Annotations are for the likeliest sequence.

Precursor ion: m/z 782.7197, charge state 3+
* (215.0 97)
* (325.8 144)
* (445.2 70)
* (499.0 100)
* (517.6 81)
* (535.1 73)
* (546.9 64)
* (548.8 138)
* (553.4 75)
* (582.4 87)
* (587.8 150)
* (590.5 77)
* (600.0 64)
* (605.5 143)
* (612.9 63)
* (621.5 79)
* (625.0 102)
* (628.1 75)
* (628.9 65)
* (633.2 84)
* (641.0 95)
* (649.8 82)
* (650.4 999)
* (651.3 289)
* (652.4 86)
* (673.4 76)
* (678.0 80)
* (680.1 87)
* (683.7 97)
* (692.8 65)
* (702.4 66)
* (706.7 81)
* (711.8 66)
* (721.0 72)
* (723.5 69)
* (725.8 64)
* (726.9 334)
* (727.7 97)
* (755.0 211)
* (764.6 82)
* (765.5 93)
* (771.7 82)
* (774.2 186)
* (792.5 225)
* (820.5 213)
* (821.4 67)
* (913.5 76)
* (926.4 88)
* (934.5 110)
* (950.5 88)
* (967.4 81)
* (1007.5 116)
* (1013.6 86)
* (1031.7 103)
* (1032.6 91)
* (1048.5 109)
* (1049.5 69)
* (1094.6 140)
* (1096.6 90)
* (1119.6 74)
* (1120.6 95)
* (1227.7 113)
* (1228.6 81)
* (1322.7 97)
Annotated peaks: 325.8 y(5) 2+ | 548.8 b(10)-H2O 2+ | 553.4 y(4) | 582.4 b(4) | 605.5 b(11)-H2O 2+ | 641.0 b(12)-H2O 2+ | 649.8 b(12) 2+ | 650.4 y(5) | 651.3 y(5) isotope | 755.0 b(14)-H2O 2+ | 765.5 b(6)-NH3 | 774.2 y(15)-H2O 2+ | 792.5 b(15) 2+ | 820.5 y(7) | 821.4 y(7) isotope | 926.4 b(8) | 934.5 y(8) | 1013.6 b(9) | 1048.5 y(9) | 1049.5 y(9) isotope | 1119.6 y(10) | 1227.7 b(11) | 1228.6 b(11) isotope
Proposed peptide: FRDYTVSGSTLANNGIPSQYR, 99%
Mass error: -1.2 ppm; Explained intensity: 50%

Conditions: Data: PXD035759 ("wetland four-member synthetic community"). Cell pellets lysed in SDS/DTT buffer at 60 °C, TCA/acetone precipitation, filter-aided sample preparation with Trypsin/LysC digestion; 2D-LC-MS/MS, label-free, on an Orbitrap instrument. Experimental condition: organism: Ruminiclostridium cellulolyticum + Desulfovibrio vulgaris + Methanospirillum hungatei + Methanosaeta concilii; strain: H10 + Hildenborough + JF-1 + GP6; material: cells (quad-culture cell pellet); medium: modified VM medium with 10 g/L cellulose. The proteins underwent trypsin digestion. Instrument used: LTQ Orbitrap Elite. Fragmentation used: HCD. Fragment m/z values are accurate only to about 0.5.